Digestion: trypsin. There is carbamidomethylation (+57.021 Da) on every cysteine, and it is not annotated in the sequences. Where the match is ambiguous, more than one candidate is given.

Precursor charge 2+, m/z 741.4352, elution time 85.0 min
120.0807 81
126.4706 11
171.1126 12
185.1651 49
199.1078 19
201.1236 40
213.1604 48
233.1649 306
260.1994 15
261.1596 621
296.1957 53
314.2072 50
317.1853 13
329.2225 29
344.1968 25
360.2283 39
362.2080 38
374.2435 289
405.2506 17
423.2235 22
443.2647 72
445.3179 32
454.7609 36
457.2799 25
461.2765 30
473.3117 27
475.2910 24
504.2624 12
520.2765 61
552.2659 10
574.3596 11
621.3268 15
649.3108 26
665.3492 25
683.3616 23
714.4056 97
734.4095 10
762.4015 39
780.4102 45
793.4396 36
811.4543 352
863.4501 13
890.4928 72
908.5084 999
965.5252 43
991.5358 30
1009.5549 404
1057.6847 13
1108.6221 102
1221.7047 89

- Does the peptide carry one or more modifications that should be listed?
  No.

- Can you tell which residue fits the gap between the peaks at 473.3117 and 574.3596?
  Here the gap is 101.0479, a match for threonine (T) with its residue mass of 101.0477.

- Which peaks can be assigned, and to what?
  260.1994 = y2+, 504.2624 = y4+, 714.4056 = y6+, 811.4543 = y7+, 908.5084 = y8+, 454.7609 = y8++, 1009.5549 = y9+, 1108.6221 = y10+, 1221.7047 = y11+, 261.1596 = b2+, 374.2435 = b3+, 473.3117 = b4+, 574.3596 = b5+, 793.4396 = y7-H2O+, 890.4928 = y8-H2O+, 991.5358 = y9-H2O+, 233.1649 = a2+, 445.3179 = a4+, 171.1126 = int. TP-CO, 185.1651 = int. LV-CO, 199.1078 = int. TP, 201.1236 = int. VT, 213.1604 = int. LV, 296.1957 = int. LVT-H2O, 314.2072 = int. LVT, 360.2283 = int. FLV, 405.2506 = int. PPPL, 423.2235 = int. PPLD, 461.2765 = int. FLVT, 520.2765 = int. PPPLD, 552.2659 = int. PPLDE, 665.3492 = int. PPLDEL, 120.0807 = immonium F

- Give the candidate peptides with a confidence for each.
  IFLVTPPPLDELK
Conf.: secure
Next best: none close

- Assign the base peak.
  The annotation at m/z 908.5084 is y8+, which stands for the last 8 residues (PPPLDELK), charge 1+.

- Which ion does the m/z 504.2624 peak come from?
  m/z 504.2624: y4+, the last 4 residues (DELK), charge 1+.

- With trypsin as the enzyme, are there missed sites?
  Missed cleavages: none.

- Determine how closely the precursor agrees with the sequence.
  Error in ppm: +1.2 (calculated m/z 741.4343).